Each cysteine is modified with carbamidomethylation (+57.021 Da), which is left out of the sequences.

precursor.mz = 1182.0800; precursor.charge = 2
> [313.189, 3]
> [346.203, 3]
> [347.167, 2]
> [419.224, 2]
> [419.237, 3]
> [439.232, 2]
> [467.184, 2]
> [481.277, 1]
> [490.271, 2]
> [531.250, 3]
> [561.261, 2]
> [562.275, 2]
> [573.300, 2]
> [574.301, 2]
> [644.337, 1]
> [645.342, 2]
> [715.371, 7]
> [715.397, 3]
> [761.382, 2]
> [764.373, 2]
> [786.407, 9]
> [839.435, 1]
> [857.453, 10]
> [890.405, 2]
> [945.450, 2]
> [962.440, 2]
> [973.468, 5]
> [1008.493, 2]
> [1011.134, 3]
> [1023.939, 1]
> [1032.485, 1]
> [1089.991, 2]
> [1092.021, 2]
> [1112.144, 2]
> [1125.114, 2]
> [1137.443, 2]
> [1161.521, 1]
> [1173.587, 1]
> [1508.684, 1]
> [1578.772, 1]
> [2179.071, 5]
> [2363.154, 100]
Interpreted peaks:
ion	m/z
y3	347.167
y5	561.261
y7	761.382
y8	890.405
y10	1032.485
y11	1161.521
y21 2+	1008.493
y22	2179.071
y22 2+	1089.991
b4	419.224
b6	573.300
b7	644.337
b8	715.371
b9	786.407
b10	857.453
b10-H2O	839.435
prec-NH3 2+	1173.587
Plausible peptides:
  IAYAGPAAAAPTFEAAESIDVDGR (0.99)
Matched intensity: 26%; Bond coverage: 14 of 23; Source protein: Imidazolonepropionase (hutI, B8H2S2); Taxon: Caulobacter vibrioides; Neutral mass: 2362.145 Da; Residues the ladder does not order: I1-A2, G5-P6, P11-F13, S18-I19, D20-V21, D22-R24

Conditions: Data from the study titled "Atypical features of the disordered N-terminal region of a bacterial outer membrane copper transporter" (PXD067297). The sample analysed here came from Caulobacter vibrioides NA1000. Experimental condition: strain: NA1000; medium: PYE. The proteins underwent trypsin digestion. Recorded on timsTOF Pro.